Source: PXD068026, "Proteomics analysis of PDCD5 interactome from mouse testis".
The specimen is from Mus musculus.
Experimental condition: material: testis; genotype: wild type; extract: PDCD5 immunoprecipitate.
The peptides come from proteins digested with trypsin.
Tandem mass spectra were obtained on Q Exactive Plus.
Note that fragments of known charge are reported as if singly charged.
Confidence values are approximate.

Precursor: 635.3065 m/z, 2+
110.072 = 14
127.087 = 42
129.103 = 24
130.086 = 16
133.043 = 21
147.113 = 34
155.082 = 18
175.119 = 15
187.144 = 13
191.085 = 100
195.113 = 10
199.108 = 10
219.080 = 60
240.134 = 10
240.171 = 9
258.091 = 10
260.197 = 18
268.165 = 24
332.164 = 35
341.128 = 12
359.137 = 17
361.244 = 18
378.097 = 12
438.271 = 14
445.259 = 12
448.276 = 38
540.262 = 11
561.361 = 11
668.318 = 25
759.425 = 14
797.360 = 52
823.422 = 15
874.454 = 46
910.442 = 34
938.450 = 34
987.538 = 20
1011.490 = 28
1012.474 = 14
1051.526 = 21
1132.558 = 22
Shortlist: {"M[Oxidation]ALDDM[Oxidation]ISTLK": "99%"}
Molecular formula: C52H92N12O20S2; Monoisotopic mass: 1268.5992 Da; Explained intensity: 59%; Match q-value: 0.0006; Source protein: T-complex protein 1 subunit gamma (Cct3, P80318); Species: Mus musculus; Neutral mass: 1268.598 Da; Order not fixed by the main ion series: M1-A2, D5-M6
Fragment matches: y1-H2O+ (129.103) | y1-NH3+ (130.086) | y1+ (147.113) | b2-CH4SO+ (155.082) | a2+ (191.085) | b2+ (219.080) | y2+ (260.197) | b3-CH4SO+ (268.165) | b3+ (332.164) | y3+ (361.244) | int(DDM[Oxidation]) (378.097) | y4+ (448.276) | y5+ (561.361) | y7-CH4SO+ (759.425) | y7+ (823.422) | y8-CH4SO+ (874.454) | y8+ (938.450) | y9-CH4SO+ (987.538) | y9+ (1051.526)